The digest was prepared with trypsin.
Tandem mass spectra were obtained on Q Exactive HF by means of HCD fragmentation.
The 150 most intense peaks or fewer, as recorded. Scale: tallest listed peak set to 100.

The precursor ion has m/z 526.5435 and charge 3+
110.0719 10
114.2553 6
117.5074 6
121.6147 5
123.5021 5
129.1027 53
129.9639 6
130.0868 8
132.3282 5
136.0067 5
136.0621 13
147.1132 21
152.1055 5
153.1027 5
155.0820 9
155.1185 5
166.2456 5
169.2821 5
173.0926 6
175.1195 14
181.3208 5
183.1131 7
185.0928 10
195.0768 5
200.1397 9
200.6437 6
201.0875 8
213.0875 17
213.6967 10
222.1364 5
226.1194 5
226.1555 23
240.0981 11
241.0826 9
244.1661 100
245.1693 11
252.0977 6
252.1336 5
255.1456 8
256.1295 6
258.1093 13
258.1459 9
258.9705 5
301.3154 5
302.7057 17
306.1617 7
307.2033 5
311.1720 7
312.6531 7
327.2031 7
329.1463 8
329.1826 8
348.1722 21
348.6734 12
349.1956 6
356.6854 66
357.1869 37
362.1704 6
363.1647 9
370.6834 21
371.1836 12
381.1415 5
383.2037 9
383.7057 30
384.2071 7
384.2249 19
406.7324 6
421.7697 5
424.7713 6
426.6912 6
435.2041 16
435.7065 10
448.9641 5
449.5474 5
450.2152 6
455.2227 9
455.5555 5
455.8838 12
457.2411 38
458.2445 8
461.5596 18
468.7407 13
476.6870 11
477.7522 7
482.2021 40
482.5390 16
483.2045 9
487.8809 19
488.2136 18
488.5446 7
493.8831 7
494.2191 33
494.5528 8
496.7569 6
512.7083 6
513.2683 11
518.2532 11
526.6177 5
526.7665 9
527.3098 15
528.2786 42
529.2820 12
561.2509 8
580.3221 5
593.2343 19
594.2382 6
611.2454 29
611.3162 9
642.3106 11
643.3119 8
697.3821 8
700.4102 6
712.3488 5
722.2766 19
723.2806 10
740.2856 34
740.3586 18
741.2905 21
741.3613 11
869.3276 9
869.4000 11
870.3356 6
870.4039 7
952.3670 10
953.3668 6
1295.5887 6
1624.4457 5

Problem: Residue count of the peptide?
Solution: It has 14 residues.

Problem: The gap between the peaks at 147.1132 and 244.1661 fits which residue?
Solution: Gap: 97.0529 | Match: proline (P) | Residue mass: 97.0528

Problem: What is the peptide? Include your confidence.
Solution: KAEGAAT[Phospho]EEEGT[Phospho]PK, 99%

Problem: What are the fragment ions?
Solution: 244.17: y_2 | 129.10: y_1-H2O | 528.28: b_6 | 482.20: y_4 | 457.24: b_5 | 740.29: y_6 | 611.25: y_5 | 226.16: y_2-H2O | 147.11: y_1 | 370.68: b_8-H3PO4++ | 741.29: y_6 iso1 | 722.28: y_6-H2O | 593.23: y_5-H2O | 384.22: y_4-H3PO4 | 740.36: b_8-H3PO4 | 435.20: b_9-H3PO4++ | 258.11: int AEG | 371.18: b_8-H3PO4++ iso1 | 529.28: b_6 iso1 | 245.17: y_2 iso1 | 476.69: y_8-H3PO4++ | 240.10: int AEG-H2O | 741.36: b_8-H3PO4 iso1 | 869.40: b_9-H3PO4 | 642.31: y_6-H3PO4 | 513.27: y_5-H3PO4 | 435.71: b_9-H3PO4++ iso1 | 723.28: y_6-H2O iso1 | 952.37: y_8-H3PO4 | 185.09: b_4-NH3++ | 200.14: b_2 | 611.32: b_7-H3PO4 | 483.20: y_4 iso1 | 869.33: y_7 | 130.09: y_1-NH3 | 329.18: b_3 | 329.15: int AEGA | 201.09: int AE | 458.24: b_5 iso1 | 643.31: y_6-H3PO4 iso1 | 183.11: b_2-NH3 | 493.88: precursor-H3PO4+++ | 311.17: b_3-H2O | 327.20: y_3-H3PO4 | 306.16: b_7-H3PO4++ | 870.40: b_9-H3PO4 iso1 | 870.34: y_7 iso1 | 173.09: int AE-CO | 953.37: y_8-H3PO4 iso1 | 594.24: y_5-H2O iso1 | 256.13: b_6-NH3++

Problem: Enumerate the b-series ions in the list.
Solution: b2, b3, b5 and b6.